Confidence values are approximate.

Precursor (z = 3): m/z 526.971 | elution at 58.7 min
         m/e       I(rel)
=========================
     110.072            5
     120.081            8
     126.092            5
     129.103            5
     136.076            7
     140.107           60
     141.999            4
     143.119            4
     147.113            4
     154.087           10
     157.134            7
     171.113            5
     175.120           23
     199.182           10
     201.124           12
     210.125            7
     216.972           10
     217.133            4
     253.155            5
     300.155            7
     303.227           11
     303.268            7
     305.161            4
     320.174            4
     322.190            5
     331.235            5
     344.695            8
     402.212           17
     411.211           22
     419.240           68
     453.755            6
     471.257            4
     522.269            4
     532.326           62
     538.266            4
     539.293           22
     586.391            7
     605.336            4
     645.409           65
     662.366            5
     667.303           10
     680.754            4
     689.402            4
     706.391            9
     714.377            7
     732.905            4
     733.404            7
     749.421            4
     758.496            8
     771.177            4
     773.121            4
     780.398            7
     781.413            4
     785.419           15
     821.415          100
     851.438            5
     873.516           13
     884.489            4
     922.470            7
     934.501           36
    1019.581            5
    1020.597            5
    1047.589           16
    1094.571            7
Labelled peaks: 175.120 -> y1 +R, 322.190 -> y2 +F, 419.240 -> y3 +P, 210.125 -> y3(2+), 532.326 -> y4 +L, 645.409 -> y5 +I, 758.496 -> y6 +I, 873.516 -> y7 +D, 320.174 -> b2 +YR, 522.269 -> b4 +TT, 706.391 -> b5 +K(prop), 821.415 -> b6 +D, 411.211 -> b6(2+), 934.501 -> b7 +I, 1047.589 -> b8 +I, 305.161 -> y2-17, 402.212 -> y3-17, 344.695 -> b5-18(2+), 300.155 -> K(prop)D internal, 120.081 -> F immonium, 136.076 -> Y immonium
Possible sequences:
- YRTTK(prop)DIILPFR, probability 90%
Modifications: propionylation on K5; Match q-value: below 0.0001; Protein match: AP-2 complex subunit mu (AP2M1, Q96CW1); Protein positions: 277-288; Species: Homo sapiens; Neutral mass: 1577.891 Da; Order not shown by the fragments: Y1-R2

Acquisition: Sample species: Homo sapiens. Sample details: strain: U2OS; material: cells (histone gel bands from total extract). The protease used was trypsin. The spectra come from Q Exactive HF, and fragmentation was by HCD.